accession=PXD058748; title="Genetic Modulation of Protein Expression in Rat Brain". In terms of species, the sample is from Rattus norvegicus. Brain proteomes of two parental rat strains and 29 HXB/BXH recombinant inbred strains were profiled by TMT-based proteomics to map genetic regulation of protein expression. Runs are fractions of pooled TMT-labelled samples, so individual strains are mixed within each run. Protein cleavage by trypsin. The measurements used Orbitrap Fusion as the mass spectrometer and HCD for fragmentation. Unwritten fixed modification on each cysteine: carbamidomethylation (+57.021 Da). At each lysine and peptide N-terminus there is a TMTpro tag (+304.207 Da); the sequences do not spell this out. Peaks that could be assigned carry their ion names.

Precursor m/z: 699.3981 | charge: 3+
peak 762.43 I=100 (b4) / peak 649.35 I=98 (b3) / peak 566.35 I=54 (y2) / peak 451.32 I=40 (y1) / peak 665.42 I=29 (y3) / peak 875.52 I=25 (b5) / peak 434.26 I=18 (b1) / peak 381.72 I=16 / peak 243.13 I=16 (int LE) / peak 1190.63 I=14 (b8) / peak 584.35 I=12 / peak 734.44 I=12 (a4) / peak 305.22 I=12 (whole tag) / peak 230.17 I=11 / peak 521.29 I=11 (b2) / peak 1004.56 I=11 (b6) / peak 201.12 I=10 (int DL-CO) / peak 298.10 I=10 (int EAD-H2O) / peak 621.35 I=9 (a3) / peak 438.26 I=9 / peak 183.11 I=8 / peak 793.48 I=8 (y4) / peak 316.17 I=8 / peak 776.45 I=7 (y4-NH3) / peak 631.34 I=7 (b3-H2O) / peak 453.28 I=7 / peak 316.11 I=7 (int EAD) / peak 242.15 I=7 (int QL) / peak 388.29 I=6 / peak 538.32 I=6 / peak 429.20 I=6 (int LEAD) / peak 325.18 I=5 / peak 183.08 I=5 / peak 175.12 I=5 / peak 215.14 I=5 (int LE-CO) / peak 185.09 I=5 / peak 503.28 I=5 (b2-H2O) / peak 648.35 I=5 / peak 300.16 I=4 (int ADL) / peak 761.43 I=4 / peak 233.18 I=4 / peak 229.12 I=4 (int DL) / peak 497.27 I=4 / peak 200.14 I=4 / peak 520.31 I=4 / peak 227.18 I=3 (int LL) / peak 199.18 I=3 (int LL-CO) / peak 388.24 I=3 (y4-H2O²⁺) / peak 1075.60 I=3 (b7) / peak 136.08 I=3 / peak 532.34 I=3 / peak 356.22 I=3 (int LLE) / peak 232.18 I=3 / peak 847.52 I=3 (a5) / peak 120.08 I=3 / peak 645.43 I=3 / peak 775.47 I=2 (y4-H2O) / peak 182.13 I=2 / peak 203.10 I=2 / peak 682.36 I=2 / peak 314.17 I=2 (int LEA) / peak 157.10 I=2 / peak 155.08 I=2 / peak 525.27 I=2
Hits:
1. ESQLLEADLQVDK (0.99)
Modifications: only the fixed ones
Molecular formula: C79[13C]14H156N18[15N]4O31
Calculated monoisotopic mass: 2095.1658 Da
Precursor mass error: +3.2 ppm
Explained intensity: 78%
Bonds covered: 12 of 12
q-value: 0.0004
Residues whose order the peaks leave open: none